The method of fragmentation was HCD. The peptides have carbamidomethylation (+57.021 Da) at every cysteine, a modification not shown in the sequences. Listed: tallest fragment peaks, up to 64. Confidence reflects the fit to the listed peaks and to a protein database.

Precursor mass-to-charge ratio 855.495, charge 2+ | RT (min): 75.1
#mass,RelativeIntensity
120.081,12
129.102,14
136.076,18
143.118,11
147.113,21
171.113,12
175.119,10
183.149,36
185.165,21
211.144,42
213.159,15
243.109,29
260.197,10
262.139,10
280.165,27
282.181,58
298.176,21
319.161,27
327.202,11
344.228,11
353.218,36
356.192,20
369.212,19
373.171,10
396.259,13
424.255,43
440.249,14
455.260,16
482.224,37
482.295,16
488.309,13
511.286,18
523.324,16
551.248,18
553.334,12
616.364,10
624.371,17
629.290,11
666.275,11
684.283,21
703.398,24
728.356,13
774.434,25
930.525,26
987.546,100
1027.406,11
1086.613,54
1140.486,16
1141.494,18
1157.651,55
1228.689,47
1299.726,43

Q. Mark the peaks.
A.
129.102: y1-H2O
143.118: internal AV-CO
147.113: y1
171.113: internal AV
183.149: internal PL-CO
185.165: internal VL-CO
211.144: internal PL
213.159: internal VL
260.197: y2
280.165: b3-H2O
282.181: internal PLA
298.176: b3
327.202: internal LAAA
353.218: internal PLAA
369.212: internal SPLA
424.255: internal PLAAA
482.295: b5
488.309: y4
523.324: internal PLAAAV
553.334: b6
616.364: y5
624.371: b7
703.398: y6
774.434: y7
930.525: y9
987.546: y10
1086.613: y11
1157.651: y12
1228.689: y13
1299.726: y14

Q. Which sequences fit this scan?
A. LSPLAAAVGGVASQEVLK
Chance of being right: 99%

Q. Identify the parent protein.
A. Ubiquitin-like modifier-activating enzyme 6 (UBA6, A0AVT1), residues 387 to 404.

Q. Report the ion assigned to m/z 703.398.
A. The identity of the m/z 703.398 peak is y6: the last 6 residues (SQEVLK), charge 1+.

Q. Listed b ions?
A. b3, b5, b6 and b7.